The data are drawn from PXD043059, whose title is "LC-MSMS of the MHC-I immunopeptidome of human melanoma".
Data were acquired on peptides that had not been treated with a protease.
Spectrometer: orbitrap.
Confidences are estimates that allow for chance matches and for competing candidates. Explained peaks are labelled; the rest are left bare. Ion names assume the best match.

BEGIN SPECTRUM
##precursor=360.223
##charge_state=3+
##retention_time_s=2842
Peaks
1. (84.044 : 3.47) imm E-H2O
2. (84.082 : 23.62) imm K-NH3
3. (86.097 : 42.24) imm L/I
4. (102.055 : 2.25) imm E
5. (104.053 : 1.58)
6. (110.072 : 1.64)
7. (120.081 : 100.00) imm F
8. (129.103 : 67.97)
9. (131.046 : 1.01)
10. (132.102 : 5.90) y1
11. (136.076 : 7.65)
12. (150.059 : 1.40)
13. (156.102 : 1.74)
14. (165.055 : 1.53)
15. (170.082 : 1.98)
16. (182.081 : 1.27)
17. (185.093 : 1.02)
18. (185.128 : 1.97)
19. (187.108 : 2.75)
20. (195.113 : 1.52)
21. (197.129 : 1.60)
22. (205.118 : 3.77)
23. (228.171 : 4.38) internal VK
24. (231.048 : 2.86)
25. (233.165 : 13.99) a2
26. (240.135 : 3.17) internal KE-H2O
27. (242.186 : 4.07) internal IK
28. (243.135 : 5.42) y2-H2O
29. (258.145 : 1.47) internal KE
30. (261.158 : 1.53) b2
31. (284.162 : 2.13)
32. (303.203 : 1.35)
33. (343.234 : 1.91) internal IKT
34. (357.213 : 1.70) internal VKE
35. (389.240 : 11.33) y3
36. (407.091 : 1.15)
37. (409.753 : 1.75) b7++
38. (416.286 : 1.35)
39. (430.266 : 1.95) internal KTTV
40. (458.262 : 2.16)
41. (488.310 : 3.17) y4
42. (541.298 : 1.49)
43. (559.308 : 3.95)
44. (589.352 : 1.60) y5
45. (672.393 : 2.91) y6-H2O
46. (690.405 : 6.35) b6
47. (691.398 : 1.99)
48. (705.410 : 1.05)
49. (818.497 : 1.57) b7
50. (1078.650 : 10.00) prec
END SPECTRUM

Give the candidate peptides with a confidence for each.
FIKTTVKEL
Est. probability: 99%
Also possible: none